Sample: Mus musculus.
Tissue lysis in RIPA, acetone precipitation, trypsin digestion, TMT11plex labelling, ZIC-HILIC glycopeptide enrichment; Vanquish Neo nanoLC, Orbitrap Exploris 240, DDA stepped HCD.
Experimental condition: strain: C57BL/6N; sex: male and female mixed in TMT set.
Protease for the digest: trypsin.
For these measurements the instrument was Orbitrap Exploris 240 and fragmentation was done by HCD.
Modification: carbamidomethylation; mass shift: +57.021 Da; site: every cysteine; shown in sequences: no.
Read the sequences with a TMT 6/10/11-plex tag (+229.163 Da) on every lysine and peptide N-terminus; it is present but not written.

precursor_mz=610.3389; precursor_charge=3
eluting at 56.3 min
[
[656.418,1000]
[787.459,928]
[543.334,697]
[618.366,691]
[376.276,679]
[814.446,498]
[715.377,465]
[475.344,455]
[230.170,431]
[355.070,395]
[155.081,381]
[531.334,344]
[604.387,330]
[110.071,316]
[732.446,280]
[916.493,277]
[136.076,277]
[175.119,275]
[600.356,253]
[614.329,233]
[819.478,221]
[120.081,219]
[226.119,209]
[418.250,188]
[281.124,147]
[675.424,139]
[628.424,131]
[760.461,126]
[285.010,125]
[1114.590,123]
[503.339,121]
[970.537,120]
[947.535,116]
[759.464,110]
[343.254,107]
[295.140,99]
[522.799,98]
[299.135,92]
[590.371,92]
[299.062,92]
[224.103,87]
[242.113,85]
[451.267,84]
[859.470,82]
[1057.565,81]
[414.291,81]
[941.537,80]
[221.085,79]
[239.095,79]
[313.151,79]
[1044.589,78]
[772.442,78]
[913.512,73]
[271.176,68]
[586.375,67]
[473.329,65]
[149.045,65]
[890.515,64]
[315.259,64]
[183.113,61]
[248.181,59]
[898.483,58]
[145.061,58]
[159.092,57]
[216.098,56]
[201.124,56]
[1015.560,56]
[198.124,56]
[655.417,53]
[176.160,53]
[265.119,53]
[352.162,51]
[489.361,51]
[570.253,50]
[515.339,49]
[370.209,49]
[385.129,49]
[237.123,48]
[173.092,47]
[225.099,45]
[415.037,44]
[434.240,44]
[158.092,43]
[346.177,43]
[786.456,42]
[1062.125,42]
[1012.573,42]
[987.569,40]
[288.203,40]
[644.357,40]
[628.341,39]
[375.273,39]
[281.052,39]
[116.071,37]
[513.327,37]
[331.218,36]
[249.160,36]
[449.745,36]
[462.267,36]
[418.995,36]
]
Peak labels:
618.366 → b4+
814.446 → y6+
715.377 → y5+
230.170 → intact tag
531.334 → b3+
916.493 → b8+
136.076 → Imm-Y
175.119 → y1+
600.356 → b4-H2O+
614.329 → y4+
418.250 → b2+
1114.590 → y10+
503.339 → a3+
970.537 → y8+
299.135 → PGSG internal
590.371 → a4+
224.103 → SPG-H2O internal
242.113 → SPG internal
451.267 → y3+
859.470 → b7+
1057.565 → y9+
772.442 → b6+
913.512 → y7+
271.176 → y2-NH3+
898.483 → b8-H2O+
1015.560 → b9+
434.240 → y3-NH3+
158.092 → y1-NH3+
987.569 → a9+
288.203 → y2+
513.327 → b3-H2O+
331.218 → b1+
Match: TSLSPGSGVVTYYLR
Assignment confidence: near certain
Mods: only the fixed ones; Precursor mass error: +0.8 ppm; Bonds covered: 14 of 14; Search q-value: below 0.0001; Organism: Mus musculus; Stretches of unproven order: none